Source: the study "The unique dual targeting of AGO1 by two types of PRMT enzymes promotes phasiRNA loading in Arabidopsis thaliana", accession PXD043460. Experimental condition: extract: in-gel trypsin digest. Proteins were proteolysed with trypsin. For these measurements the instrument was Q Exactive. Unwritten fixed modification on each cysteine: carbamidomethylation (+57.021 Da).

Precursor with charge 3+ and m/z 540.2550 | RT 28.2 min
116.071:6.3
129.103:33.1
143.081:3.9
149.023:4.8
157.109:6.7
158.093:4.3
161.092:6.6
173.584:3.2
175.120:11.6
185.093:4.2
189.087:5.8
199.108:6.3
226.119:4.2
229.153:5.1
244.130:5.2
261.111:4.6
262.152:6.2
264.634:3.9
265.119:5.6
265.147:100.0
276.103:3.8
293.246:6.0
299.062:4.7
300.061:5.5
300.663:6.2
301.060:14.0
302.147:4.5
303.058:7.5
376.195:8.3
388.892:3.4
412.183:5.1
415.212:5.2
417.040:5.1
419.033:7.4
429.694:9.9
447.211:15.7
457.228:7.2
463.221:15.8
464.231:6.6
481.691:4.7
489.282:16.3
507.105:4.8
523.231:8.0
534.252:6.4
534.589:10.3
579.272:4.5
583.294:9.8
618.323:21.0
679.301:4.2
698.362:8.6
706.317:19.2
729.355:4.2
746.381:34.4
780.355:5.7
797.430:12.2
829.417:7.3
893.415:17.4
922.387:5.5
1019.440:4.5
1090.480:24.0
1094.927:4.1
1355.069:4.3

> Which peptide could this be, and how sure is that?
1. RRTDAPSEGGEGSGSR (almost certain, 99%)

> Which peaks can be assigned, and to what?
b2^2	157.109
y1-17	158.093
y1	175.120
internal-PS	185.093
y2	262.152
b4^2	265.147
b5^2	300.663
y3-17	302.147
b8^2	457.228
y5	463.221
p-18^3	534.252
p-17^3	534.589
b5-17	583.294
b14^2	679.301
y8	706.317
y10	922.387
y11	1019.440
y12	1090.480

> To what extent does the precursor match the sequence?
The deviation from the calculated m/z of 540.2558 is -1.5 ppm.

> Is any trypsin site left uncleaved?
Count: 2. Location: after R1 and R2.

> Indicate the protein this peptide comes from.
Protein argonaute 1 (AGO1, O04379), residues 5 to 20; the same sequence is also encoded elsewhere (other genes: 2).